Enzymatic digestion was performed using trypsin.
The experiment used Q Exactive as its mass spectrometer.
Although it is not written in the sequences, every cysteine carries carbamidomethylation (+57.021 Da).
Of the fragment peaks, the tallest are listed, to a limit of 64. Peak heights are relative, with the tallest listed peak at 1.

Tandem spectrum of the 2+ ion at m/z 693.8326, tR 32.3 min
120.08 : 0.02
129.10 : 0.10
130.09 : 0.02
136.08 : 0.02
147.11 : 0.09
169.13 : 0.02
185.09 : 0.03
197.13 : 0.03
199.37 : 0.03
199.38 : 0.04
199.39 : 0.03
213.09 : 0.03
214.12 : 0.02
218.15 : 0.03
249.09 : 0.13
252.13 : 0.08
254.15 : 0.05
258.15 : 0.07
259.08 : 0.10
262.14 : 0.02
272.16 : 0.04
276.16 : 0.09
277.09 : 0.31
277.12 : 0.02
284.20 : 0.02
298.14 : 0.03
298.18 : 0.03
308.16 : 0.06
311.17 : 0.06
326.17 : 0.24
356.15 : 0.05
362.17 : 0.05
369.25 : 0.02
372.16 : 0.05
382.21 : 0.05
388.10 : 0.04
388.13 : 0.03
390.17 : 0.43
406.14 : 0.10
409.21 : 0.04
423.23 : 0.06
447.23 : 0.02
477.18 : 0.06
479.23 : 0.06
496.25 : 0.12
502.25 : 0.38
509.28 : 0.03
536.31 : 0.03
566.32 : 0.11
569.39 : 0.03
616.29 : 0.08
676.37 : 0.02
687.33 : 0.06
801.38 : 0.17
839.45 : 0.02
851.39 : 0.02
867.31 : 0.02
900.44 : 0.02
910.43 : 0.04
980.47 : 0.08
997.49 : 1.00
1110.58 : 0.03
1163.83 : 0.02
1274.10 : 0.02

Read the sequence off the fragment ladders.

Precursor m/z 693.8326 at 2+ works out to 1385.651 Da neutral mass.

Beginning at water plus a proton (19.018), read the y ions from the C-terminus:
y1 147.11: +128.09 = K
y2 276.16: +129.05 = E
y4 502.25: +226.09 = perhaps E + P (order unknown)
y5 616.29: +114.04 = N
y6 687.33: +71.04 = A
y7 801.38: +114.05 = N
y8 900.44: +99.06 = V
y9 997.49: +97.05 = P
y10 1110.58: +113.09 = L/I
MH+ - last y ion: 276.08 = perhaps E + M(+15.99) (order unknown)

b-ion series, N-terminus onward, starting at 1.007 (a proton):
b2 277.09: +276.08 = perhaps E + M(+15.99) (order unknown)
b3 390.17: +113.08 = L/I

Putting the steps together: {276.08}LPVNAN{226.09}EK. This is not a full sequence. Mass does not tell L from I, so L stands for either.

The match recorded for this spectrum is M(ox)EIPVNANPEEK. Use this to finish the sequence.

- M(ox)E: calculated 276.078, observed 276.08
- PE: calculated 226.095, observed 226.09
The whole peptide comes to 1385.650 Da, against 1385.651 measured.

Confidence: secure, 99%
Assigned peaks: 997.49 is y9 | 390.17 is b3 | 502.25 is y4 | 277.09 is b2 | 326.17 is b3-64 | 801.38 is y7 | 249.09 is a2 | 496.25 is int PVNAN | 259.08 is b2-18 | 129.10 is y1-18 | 276.16 is y2 | 147.11 is y1 | 616.29 is y5 | 980.47 is y9-17 | 258.15 is y2-18 | 423.23 is b4-64 | 311.17 is int PVN | 687.33 is y6 | 372.16 is b3-18 | 362.17 is a3 | 382.21 is int PVNA | 356.15 is int PEE | 213.09 is b2-64 | 1110.58 is y10 | 197.13 is int PV | 169.13 is int PV-28 | 900.44 is y8 | 130.09 is y1-17 | 214.12 is int VN